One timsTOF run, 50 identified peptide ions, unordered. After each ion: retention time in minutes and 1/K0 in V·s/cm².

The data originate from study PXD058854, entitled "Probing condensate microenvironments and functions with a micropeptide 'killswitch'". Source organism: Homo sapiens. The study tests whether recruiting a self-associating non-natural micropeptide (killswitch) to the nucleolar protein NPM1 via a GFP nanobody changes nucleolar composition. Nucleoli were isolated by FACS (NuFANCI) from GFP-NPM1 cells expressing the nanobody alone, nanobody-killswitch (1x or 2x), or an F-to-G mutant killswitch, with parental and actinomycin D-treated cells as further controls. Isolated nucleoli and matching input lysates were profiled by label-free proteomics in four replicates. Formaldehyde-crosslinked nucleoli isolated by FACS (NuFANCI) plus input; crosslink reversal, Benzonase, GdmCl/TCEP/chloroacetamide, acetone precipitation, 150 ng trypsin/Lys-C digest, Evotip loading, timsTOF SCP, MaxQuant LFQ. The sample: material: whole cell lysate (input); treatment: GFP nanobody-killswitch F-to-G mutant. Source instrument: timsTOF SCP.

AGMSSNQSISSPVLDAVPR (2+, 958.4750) RT 38.9 min; 1/K0 = 1.149
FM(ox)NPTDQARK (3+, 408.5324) RT 16.4 min; 1/K0 = 0.739
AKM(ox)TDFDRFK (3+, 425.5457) RT 22.8 min; 1/K0 = 0.712
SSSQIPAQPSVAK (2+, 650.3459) RT 19.0 min; 1/K0 = 0.956
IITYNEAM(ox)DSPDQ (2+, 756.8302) RT 24.3 min; 1/K0 = 1.009
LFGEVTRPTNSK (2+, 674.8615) RT 21.3 min; 1/K0 = 1.002
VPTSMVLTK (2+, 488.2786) RT 26.1 min; 1/K0 = 0.815
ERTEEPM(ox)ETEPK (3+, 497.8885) RT 13.4 min; 1/K0 = 0.792
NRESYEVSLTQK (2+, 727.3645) RT 20.2 min; 1/K0 = 0.995
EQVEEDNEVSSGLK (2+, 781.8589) RT 19.7 min; 1/K0 = 1.030
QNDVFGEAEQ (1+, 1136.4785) RT 24.8 min; 1/K0 = 1.424
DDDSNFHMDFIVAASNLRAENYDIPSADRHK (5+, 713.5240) RT 45.2 min; 1/K0 = 0.915
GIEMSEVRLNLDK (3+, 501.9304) RT 35.9 min; 1/K0 = 0.764
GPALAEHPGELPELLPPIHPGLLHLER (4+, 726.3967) RT 50.8 min; 1/K0 = 0.974
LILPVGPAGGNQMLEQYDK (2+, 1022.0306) RT 47.1 min; 1/K0 = 1.208
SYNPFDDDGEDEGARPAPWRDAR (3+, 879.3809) RT 32.9 min; 1/K0 = 0.955
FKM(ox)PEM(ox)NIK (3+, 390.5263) RT 33.5 min; 1/K0 = 0.755
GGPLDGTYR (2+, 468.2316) RT 19.7 min; 1/K0 = 0.804
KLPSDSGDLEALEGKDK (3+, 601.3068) RT 26.5 min; 1/K0 = 0.892
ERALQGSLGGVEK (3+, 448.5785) RT 19.5 min; 1/K0 = 0.766
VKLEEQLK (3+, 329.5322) RT 18.0 min; 1/K0 = 0.695
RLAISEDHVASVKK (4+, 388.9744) RT 16.3 min; 1/K0 = 0.700
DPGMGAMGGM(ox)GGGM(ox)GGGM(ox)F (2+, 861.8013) RT 31.2 min; 1/K0 = 1.056
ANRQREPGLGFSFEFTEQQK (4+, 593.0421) RT 38.4 min; 1/K0 = 0.889
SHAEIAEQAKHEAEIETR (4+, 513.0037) RT 19.0 min; 1/K0 = 0.847
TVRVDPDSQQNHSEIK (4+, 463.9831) RT 14.2 min; 1/K0 = 0.794
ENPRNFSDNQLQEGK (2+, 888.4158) RT 17.9 min; 1/K0 = 1.091
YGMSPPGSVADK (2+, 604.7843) RT 21.8 min; 1/K0 = 0.911
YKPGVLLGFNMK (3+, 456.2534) RT 39.8 min; 1/K0 = 0.791
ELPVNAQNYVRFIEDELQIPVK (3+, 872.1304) RT 61.9 min; 1/K0 = 1.069
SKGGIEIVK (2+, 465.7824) RT 17.4 min; 1/K0 = 0.822
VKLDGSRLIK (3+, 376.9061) RT 21.3 min; 1/K0 = 0.716
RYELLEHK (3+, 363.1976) RT 16.4 min; 1/K0 = 0.680
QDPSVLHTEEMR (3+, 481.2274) RT 21.1 min; 1/K0 = 0.784
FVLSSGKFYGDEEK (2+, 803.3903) RT 30.7 min; 1/K0 = 1.131
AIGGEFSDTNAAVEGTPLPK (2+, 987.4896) RT 37.0 min; 1/K0 = 1.160
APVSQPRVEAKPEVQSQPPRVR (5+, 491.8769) RT 19.8 min; 1/K0 = 0.870
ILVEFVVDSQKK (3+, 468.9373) RT 37.6 min; 1/K0 = 0.770
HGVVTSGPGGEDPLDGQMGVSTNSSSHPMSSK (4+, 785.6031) RT 28.9 min; 1/K0 = 1.008
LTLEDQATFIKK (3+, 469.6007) RT 31.5 min; 1/K0 = 0.760
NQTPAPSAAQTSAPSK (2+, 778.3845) RT 13.6 min; 1/K0 = 1.032
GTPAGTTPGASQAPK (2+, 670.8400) RT 13.2 min; 1/K0 = 0.949
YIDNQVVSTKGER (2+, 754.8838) RT 17.0 min; 1/K0 = 1.043
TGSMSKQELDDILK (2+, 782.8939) RT 32.9 min; 1/K0 = 1.060
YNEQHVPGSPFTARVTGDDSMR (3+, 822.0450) RT 29.1 min; 1/K0 = 0.981
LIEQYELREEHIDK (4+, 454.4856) RT 25.6 min; 1/K0 = 0.759
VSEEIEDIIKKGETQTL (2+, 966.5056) RT 43.1 min; 1/K0 = 1.191
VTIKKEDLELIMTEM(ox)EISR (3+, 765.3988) RT 48.5 min; 1/K0 = 0.942
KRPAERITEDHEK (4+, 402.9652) RT 10.6 min; 1/K0 = 0.732
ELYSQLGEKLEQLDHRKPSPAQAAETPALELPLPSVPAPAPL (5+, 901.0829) RT 57.0 min; 1/K0 = 0.942